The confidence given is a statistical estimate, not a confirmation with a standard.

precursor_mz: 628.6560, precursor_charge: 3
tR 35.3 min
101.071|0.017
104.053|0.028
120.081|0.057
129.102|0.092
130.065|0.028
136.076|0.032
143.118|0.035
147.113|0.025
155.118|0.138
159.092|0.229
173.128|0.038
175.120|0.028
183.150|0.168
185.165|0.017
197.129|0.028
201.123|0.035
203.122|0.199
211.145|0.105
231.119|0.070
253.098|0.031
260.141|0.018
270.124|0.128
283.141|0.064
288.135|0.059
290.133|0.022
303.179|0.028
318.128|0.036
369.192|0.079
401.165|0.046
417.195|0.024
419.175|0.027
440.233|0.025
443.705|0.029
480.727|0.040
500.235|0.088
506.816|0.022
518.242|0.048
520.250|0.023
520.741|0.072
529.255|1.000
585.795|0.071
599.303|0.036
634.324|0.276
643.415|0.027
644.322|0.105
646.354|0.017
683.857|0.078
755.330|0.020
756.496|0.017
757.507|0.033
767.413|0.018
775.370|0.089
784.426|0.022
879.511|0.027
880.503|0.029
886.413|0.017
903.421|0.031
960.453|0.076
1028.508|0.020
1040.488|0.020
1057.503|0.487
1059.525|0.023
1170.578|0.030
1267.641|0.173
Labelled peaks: 175.120 y1, 303.179 y2, 440.233 y3, 644.322 y5, 775.370 y6, 903.421 y7, 960.453 y8, 480.727 y8 2+, 1057.503 y9, 529.255 y9 2+, 1170.578 y10, 585.795 y10 2+, 1267.641 y11, 634.324 y11 2+, 683.857 y12 2+, 231.119 b2, 417.195 b3, 518.242 b4, 886.413 y7-NH3, 443.705 y7-NH3 2+, 1040.488 y9-NH3, 520.741 y9-NH3 2+, 500.235 b4-H2O, 599.303 b5-H2O, 203.122 a2, 173.128 internal-TV-CO, 183.150 internal-PL-CO, 197.129 internal-VP, 201.123 internal-TV, 211.145 internal-PL, 260.141 internal-WT-CO, 270.124 internal-WT-H2O, 283.141 internal-PGQ, 288.135 internal-WT, 290.133 internal-MW-CO, 318.128 internal-MW, 401.165 internal-MWT-H2O, 419.175 internal-MWT, 101.071 imm(Q), 104.053 imm(M), 120.081 imm(F), 159.092 imm(W)
Sequence: VMWTVPLPGQMGFHQR - 99%
Mods: none; Formula: C86H130N24O20S2; Precursor error: +6.7 ppm; Cleavages seen: 13 of 15; Protein's organism: Methanococcus maripaludis; Observed mass: 1882.946 Da; Order taken from the database: V1-M2, G12-F13

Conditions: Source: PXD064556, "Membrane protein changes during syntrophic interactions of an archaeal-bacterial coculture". The study covers Nitratidesulfovibrio vulgaris str. Hildenborough and Methanococcus maripaludis S2. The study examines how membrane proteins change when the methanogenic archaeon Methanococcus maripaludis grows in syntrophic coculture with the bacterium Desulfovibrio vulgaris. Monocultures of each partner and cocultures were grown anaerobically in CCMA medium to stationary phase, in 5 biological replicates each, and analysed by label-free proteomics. Recorded for this sample: treatment: monoculture; material: whole cells; medium: CCMA medium, anaerobic, 37 °C; time: stationary phase. Proteins were subjected to digestion with trypsin. Acquired on Orbitrap Exploris 480 with HCD.